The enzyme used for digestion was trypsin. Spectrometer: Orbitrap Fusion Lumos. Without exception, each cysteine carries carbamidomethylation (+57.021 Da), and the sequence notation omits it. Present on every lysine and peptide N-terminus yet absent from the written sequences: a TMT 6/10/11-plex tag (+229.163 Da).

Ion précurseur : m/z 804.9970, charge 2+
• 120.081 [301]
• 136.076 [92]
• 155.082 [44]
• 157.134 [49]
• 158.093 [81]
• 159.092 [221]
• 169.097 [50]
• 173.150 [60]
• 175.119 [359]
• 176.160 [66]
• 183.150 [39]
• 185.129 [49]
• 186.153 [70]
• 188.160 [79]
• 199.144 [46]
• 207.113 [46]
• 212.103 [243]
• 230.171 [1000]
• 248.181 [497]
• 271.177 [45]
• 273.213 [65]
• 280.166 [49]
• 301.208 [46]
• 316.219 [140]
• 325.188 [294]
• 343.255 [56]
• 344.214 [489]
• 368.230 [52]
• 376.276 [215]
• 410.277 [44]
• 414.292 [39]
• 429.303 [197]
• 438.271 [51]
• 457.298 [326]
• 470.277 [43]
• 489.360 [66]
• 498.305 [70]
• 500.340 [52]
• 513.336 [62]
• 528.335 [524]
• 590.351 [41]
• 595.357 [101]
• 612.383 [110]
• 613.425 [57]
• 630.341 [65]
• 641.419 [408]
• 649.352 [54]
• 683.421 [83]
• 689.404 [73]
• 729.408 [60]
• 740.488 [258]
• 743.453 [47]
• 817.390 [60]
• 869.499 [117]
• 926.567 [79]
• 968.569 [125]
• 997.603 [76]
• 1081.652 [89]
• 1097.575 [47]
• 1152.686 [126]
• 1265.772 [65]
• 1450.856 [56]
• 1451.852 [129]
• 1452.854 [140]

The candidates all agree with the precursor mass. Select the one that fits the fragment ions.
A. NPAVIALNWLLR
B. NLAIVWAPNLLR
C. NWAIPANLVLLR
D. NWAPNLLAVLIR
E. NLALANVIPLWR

NLAIVWAPNLLR (B). Matched b and y ions by option: 3 for A, 15 for B, 3 for C, 3 for D and 9 for E.

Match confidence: 0.98
Peak assignments:
175.119: y1
612.383: y5
683.421: y6
869.499: y7
968.569: y8
1081.652: y9
1152.686: y10
1265.772: y11
344.214: b1
457.298: b2
528.335: b3
641.419: b4
740.488: b5
926.567: b6
997.603: b7
158.093: y1-17
271.177: y2-17
498.305: y4-17
595.357: y5-17
316.219: a1
429.303: a2
500.340: a3
613.425: a4
157.134: internal LA-28
169.097: internal AP
185.129: internal LA
212.103: internal PN
325.188: internal PNL
438.271: internal PNLL
470.277: internal AIVW
159.092: Imm-W
230.171: whole tag